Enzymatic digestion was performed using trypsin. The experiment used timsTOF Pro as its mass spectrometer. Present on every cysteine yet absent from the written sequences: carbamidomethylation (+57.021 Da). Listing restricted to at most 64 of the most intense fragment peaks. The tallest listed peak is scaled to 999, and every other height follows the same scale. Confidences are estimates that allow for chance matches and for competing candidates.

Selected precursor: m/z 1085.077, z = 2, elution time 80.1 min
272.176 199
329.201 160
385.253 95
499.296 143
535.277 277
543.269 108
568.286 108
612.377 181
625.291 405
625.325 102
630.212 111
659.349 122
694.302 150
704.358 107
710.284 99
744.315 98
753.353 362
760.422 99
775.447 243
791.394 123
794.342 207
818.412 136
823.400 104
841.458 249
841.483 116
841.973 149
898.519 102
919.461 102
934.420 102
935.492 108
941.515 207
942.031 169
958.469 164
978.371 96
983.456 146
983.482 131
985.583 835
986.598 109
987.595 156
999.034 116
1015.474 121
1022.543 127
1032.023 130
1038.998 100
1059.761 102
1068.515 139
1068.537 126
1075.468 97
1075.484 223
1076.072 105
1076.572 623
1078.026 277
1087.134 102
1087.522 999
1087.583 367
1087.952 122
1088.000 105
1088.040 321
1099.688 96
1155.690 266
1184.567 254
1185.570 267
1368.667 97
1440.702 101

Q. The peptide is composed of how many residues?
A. 19 residues long.

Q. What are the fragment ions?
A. 272.176 [y2 +PR] | 385.253 [y3 +I] | 499.296 [y4 +N] | 612.377 [y5 +L] | 775.447 [y6 +Y] | 985.583 [y8 +PI] | 1155.690 [y10 +GL] | 841.458 [y14++] | 941.515 [y16++ +SL] | 999.034 [y17++ +D] | 625.291 [b6] | 753.353 [b7 +Q] | 1184.567 [b11] | 1076.072 [p-H2O++] | 1076.572 [p-NH3++] | 1185.570 [b11 M+1]

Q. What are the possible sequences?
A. TADSLHQNFGLPIYLNIPR [firm]

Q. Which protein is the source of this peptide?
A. Ubiquitin carboxyl-terminal hydrolase (EDS130_LOCUS7752, A0A813X4X9, Adineta ricciae), residues 558 to 576; the same sequence is also encoded elsewhere (other genes: 2).

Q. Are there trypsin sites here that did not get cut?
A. None were missed.

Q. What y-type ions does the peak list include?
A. y2, y3, y4, y5, y6, y8, y10, y14, y16 and y17.

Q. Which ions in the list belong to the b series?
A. b6, b7 and b11.